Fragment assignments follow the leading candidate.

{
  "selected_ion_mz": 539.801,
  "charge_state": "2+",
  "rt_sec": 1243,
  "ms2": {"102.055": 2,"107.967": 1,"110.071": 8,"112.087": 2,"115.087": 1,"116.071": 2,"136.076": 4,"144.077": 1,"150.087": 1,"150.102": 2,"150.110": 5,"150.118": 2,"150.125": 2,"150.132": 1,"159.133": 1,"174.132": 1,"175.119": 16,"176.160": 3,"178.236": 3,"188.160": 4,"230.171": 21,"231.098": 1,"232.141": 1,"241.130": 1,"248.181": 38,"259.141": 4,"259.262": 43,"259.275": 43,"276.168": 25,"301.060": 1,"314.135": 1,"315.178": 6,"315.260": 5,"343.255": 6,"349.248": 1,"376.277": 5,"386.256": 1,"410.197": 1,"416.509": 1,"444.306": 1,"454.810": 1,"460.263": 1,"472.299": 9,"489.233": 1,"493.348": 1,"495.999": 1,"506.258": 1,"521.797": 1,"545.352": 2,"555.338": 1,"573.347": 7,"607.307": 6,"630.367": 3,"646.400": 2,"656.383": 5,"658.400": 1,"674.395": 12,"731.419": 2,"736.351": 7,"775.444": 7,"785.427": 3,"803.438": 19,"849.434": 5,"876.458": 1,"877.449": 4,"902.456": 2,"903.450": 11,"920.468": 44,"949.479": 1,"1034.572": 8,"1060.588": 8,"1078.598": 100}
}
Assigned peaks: y1+ = 175.119 | y2+ = 276.168 | y4+ = 506.258 | y5+ = 607.307 | y6+ = 736.351 | b1+ = 343.255 | b2+ = 472.299 | b3+ = 573.347 | b4+ = 674.395 | b5+ = 803.438 | y2-NH3+ = 259.141 | y4-NH3+ = 489.233 | b3-H2O+ = 555.338 | b4-H2O+ = 656.383 | b5-H2O+ = 785.427 | a1+ = 315.260 | a2+ = 444.306 | a3+ = 545.352 | a4+ = 646.400 | a5+ = 775.444 | parent+ = 1078.598 | immonium E = 102.055 | immonium R-NH3 = 112.087 | tag ion = 230.171
First choice: (tmt)-IETTETR
Probability correct: 99%
PTMs: a TMT 6/10/11-plex tag on the N-terminus | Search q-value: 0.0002 | Taxon: Bacillus subtilis | Observed mass: 1077.587 Da

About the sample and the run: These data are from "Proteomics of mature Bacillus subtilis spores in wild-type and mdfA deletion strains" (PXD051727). Sampled organism(s): Bacillus subtilis PY79. The protease used was trypsin. The instrument in this experiment was Orbitrap Fusion.